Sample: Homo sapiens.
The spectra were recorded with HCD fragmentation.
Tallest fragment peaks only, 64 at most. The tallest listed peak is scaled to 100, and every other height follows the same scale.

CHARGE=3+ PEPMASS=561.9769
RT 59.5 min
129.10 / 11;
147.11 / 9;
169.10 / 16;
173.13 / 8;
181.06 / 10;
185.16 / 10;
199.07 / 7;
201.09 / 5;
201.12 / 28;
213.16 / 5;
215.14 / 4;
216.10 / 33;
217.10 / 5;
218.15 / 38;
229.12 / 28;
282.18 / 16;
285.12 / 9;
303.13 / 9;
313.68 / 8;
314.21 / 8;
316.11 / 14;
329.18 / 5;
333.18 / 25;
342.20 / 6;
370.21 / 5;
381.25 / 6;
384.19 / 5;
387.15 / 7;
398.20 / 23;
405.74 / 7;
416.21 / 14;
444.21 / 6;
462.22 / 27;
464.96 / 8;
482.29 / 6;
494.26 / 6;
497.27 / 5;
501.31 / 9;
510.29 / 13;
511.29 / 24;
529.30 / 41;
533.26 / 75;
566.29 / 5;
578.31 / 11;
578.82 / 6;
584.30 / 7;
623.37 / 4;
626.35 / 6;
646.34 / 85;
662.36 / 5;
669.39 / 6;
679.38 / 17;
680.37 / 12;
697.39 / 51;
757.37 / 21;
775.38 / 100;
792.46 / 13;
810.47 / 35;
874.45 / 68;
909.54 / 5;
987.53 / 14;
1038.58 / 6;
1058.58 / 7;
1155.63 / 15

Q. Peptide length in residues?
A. Residues: 16.

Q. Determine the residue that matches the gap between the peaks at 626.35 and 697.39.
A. A difference of 71.04 is observed; it matches alanine (A), residue mass 71.04.

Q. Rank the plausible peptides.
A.
1. SQSLLPAIVELAEDAK, very strong, 99%

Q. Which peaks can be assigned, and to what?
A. 129.10 = y1-H2O, 147.11 = y1, 169.10 = internal-PA, 185.16 = internal-IV-CO, 199.07 = b2-NH3, 201.09 = internal-AE, 201.12 = y2-NH3, 213.16 = internal-IV, 216.10 = b2, 218.15 = y2, 229.12 = internal-VE, 282.18 = internal-LPA, 285.12 = b3-H2O, 303.13 = b3, 314.21 = internal-SLL, 316.11 = internal-AED, 329.18 = internal-QSL, 333.18 = y3, 342.20 = internal-IVE, 381.25 = internal-PAIV, 387.15 = internal-AEDA, 398.20 = b4-H2O, 416.21 = b4, 444.21 = y4-H2O, 462.22 = y4, 510.29 = internal-PAIVE, 511.29 = b5-H2O, 529.30 = b5, 533.26 = y5, 578.31 = y11^2+, 623.37 = internal-PAIVEL, 626.35 = b6, 646.34 = y6, 669.39 = a7, 679.38 = b7-H2O, 697.39 = b7, 757.37 = y7-H2O, 775.38 = y7, 792.46 = b8-H2O, 810.47 = b8, 874.45 = y8, 909.54 = b9, 987.53 = y9, 1038.58 = b10, 1155.63 = y11

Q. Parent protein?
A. Serine/threonine-protein phosphatase 2A 65 kDa regulatory subunit A alpha isoform (PPP2R1A, P30153), residues 401 to 416; it is shared, with other genes numbering 1.

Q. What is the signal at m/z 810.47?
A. What appears at m/z 810.47 is b8, namely the first 8 residues (SQSLLPAI), charge 1+.